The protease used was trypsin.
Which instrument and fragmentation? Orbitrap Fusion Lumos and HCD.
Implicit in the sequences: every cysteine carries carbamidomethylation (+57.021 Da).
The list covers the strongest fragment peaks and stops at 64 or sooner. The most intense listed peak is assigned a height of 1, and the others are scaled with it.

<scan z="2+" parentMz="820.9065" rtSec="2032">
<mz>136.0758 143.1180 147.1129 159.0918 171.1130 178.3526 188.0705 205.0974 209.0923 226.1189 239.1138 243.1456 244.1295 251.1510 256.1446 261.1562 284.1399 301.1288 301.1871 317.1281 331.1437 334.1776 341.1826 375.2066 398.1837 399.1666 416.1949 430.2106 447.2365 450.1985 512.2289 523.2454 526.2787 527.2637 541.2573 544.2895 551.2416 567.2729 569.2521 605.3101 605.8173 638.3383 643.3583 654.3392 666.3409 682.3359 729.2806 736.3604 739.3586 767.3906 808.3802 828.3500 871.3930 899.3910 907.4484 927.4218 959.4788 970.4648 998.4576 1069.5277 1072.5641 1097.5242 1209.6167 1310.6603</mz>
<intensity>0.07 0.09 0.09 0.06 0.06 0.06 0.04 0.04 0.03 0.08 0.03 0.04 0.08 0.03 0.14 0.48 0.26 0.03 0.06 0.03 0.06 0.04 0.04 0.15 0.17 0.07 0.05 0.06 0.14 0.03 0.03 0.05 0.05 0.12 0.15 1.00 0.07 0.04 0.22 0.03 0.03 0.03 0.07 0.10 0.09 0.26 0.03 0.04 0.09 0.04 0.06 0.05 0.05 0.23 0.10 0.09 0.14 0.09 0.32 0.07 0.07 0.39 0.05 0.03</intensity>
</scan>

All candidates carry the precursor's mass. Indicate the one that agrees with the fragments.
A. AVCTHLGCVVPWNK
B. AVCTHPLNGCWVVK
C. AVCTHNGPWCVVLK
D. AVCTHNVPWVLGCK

Answer: A
Ion types: b and y; matched: 19 for A, 8 for B, 9 for C and 8 for D.

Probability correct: 0.99
Peak labels: 147.11: y1+; 261.16: y2+; 447.24: y3+; 544.29: y4+; 643.36: y5+; 959.48: y8+; 1072.56: y9+; 1209.62: y10+; 605.31: y10++; 1310.66: y11+; 171.11: b2+; 331.14: b3+; 569.25: b5+; 682.34: b6+; 739.36: b7+; 899.39: b8+; 450.20: b8++; 998.46: b9+; 1097.52: b10+; 243.15: y2-H2O+; 244.13: y2-NH3+; 430.21: y3-NH3+; 526.28: y4-H2O+; 527.26: y4-NH3+; 551.24: b5-H2O+; 143.12: a2+; 541.26: a5+; 654.34: a6+; 871.39: a8+; 970.46: a9+; 1069.53: a10+; 239.11: int(TH); 251.15: int(HL); 256.14: int(PW-CO); 284.14: int(PW); 301.13: int(WN); 317.13: int(GCV); 398.18: int(PWN); 416.19: int(GCVV); 512.23: int(CTHL); 159.09: W immonium; 605.82: y10++ isotope